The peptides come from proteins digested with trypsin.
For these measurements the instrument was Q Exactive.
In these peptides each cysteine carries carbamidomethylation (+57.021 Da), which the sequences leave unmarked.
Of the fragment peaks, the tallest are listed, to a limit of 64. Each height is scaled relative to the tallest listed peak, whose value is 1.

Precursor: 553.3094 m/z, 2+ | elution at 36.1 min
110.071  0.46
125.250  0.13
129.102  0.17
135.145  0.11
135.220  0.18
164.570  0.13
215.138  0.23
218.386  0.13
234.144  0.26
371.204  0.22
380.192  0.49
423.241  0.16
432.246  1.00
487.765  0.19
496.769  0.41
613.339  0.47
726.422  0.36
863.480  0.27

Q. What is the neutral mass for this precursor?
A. 1104.604 Da [(m/z − 1.00728) × 2].

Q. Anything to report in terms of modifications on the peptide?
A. Yes - a diglycine remnant of ubiquitin on K5.

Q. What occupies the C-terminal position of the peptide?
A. Lysine, i.e. K.

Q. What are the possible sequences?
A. IEHIK[+114.0429]HSK (very strong, 99%)

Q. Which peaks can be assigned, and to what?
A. 110.07 is imm(H) | 129.10 is y1-H2O | 215.14 is a2 | 234.14 is y2 | 371.20 is y3 | 380.19 is b3 | 423.24 is y6-H2O++ | 432.25 is y6++ | 487.77 is y7-H2O++ | 496.77 is y7++ | 613.34 is y4 | 726.42 is y5 | 863.48 is y6

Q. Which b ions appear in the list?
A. b3.

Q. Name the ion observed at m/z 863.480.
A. Peak at m/z 863.480, assigned y6: the last 6 residues (HIKHSK), charge 1+.

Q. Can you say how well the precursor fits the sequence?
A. Using the theoretical m/z of 553.3093, one obtains an error of +0.2 ppm.